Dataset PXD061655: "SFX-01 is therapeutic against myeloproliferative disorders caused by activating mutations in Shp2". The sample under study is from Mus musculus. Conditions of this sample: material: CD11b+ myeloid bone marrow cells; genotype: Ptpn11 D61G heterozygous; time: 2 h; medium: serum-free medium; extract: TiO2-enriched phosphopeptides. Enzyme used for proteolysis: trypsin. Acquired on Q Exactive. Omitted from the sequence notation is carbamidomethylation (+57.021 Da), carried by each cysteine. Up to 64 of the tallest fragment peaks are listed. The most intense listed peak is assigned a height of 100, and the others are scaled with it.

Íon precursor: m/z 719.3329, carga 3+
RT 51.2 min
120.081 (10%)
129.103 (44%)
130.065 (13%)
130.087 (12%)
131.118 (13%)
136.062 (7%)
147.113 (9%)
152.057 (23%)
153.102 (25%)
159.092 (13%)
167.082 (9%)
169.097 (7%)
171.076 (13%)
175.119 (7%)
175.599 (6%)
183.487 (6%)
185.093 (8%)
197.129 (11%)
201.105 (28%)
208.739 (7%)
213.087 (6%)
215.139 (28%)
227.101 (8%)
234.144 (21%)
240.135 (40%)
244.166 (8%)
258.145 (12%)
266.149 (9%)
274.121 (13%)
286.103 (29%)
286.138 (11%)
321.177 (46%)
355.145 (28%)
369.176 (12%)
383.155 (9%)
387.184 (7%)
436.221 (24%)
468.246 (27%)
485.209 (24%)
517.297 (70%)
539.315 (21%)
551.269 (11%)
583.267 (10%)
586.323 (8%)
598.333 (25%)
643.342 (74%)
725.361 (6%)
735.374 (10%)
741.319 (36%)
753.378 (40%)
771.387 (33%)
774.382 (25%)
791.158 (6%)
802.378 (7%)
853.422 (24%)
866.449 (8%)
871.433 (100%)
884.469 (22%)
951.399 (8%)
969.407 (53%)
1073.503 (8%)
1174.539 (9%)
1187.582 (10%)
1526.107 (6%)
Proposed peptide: EKEVDGLLTSDPMGS[Phospho]PVSSK - 99%
Molecular formula: C87H147N22O37PS | Calculated monoisotopic mass: 2154.9756 Da | Precursor error: +0.6 ppm | Explained intensity: 68% | Backbone bonds with an ion: 10 of 19 | Protein match: Ataxin-2-like protein (Atxn2l, Q7TQH0) | Protein positions: 583-602
Marked peaks:
- 871.433: y9-H3PO4
- 643.342: y7-H3PO4
- 517.297: y5
- 969.407: y9
- 321.177: y3
- 129.103: y1-H2O
- 753.378: b7-H2O
- 240.135: b2-H2O
- 741.319: y7
- 771.387: b7
- 215.139: internal-LT
- 468.246: b4-H2O
- 774.382: y8-H3PO4
- 436.221: y9-H3PO4++
- 485.209: y9++
- 884.469: b8
- 234.144: y2
- 130.087: y1-NH3
- 258.145: b2
- 369.176: b3-H2O
- 286.138: internal-DGL
- 197.129: internal-PV
- 583.267: b5-H2O
- 1187.582: b11
- 1174.539: y12-H3PO4
- 147.113: y1
- 586.323: y6-H3PO4
- 866.449: b8-H2O
- 185.093: b3-H2O++
- 1073.503: y11-H3PO4
- 951.399: y9-H2O
- 387.184: b3
- 213.087: internal-DP